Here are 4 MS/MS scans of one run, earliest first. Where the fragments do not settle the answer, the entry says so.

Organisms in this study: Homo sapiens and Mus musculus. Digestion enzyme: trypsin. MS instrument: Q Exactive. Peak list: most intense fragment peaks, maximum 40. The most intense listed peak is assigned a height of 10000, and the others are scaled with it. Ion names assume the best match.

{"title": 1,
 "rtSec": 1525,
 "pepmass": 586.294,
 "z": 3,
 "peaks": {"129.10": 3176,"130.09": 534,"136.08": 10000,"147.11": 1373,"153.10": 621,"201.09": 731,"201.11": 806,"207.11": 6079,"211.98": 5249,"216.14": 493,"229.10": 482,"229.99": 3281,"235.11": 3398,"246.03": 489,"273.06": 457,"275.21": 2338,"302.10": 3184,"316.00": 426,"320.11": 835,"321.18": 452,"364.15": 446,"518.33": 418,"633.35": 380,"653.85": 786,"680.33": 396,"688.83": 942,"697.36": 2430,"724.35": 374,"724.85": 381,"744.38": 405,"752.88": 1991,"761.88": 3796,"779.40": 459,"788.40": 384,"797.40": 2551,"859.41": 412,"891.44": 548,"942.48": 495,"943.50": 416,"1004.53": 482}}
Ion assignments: 147.11 y1 +K, 275.21 y2 +K, 207.11 b3^2 +QQR, 744.38 b6 +MTV, 129.10 y1-H2O, 130.09 y1-NH3, 797.40 b7-H2O
Top candidate: QQRMTVAFEFEDKK [65%]; alternatively none of these [35%]

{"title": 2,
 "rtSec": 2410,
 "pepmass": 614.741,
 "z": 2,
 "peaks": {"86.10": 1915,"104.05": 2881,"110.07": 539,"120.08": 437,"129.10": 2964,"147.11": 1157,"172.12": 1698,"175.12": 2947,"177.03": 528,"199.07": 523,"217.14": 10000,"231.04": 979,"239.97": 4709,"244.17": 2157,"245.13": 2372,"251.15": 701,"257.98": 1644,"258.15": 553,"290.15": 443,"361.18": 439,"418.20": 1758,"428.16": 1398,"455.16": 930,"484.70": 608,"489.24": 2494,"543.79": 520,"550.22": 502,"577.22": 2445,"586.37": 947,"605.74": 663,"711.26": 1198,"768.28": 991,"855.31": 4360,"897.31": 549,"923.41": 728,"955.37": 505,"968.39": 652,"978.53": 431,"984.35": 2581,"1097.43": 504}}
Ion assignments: no ion series assigned
Top candidate: no reliable match

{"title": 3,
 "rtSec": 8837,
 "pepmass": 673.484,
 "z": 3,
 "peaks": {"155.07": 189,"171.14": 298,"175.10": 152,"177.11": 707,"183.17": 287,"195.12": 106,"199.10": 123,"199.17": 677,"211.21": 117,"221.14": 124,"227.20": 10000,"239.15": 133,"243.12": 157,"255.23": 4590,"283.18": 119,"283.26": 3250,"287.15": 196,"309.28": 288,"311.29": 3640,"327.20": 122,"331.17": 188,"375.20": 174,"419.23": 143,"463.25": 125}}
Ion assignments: no ion series assigned
Top candidate: unidentified

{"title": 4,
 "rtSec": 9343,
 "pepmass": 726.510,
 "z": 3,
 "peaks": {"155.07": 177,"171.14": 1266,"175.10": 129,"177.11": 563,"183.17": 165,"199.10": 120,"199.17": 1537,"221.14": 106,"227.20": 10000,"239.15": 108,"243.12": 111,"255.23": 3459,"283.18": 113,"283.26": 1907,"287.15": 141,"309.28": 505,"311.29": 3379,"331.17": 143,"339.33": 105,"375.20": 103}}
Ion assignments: no ion series assigned
Top candidate: unassigned